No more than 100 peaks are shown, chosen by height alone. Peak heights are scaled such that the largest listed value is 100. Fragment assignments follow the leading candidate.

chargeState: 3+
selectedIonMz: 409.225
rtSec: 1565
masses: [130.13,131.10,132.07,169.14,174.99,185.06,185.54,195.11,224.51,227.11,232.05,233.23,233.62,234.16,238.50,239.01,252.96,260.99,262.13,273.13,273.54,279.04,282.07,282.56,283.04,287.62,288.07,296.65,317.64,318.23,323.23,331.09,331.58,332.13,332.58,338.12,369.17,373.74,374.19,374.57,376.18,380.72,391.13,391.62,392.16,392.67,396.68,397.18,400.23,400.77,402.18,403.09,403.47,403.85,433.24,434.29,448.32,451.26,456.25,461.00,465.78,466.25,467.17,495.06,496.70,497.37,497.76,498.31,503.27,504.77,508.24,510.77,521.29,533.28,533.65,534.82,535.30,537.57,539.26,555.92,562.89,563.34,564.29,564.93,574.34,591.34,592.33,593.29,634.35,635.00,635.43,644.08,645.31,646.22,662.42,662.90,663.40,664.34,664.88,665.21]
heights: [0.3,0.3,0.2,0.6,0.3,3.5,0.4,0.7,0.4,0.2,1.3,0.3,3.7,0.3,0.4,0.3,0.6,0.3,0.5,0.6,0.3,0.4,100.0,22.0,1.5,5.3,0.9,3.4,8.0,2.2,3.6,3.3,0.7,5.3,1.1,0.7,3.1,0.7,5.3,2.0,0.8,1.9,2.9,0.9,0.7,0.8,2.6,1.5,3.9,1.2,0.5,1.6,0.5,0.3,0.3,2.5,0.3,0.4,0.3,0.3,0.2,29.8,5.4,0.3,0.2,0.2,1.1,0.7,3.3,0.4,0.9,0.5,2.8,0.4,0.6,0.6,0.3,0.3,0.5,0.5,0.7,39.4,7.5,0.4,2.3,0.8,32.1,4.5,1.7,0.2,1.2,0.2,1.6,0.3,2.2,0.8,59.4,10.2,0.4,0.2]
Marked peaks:
mz,ion
369.17,y3 +HGR
185.06,y3++
466.25,y4 +P
233.62,y4++
563.34,y5 +P
282.07,y5++
317.64,y6++ +A
396.68,y8++ +SA
434.29,b1 +[TMTpro]-E
521.29,b2 +S
592.33,b3 +A
663.40,b4 +A
503.27,b2-H2O
574.34,b3-H2O
323.23,b4-H2O++
467.17,y4 isotope
593.29,b3 isotope
664.34,b4 isotope
Rank 1: [TMTpro]-ESAAPPHGR - 0.99
Chemical formula: C46[13C]7H85N15[15N]2O16
Calculated mass: 1224.6536 Da
Bonds covered: 6 of 8
Taxon: Streptomyces formicae
Neutral mass: 1224.653 Da

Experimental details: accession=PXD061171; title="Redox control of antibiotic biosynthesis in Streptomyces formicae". Derived from Streptomyces formicae. Conditions of this sample: material: whole-cell biomass; medium: SFM agar; time: 5 days growth. Digestion was done with trypsin. Mass spectrometer: Orbitrap Eclipse. Fragmentation method: CID. Expect fragment mass errors of up to 0.5 m/z.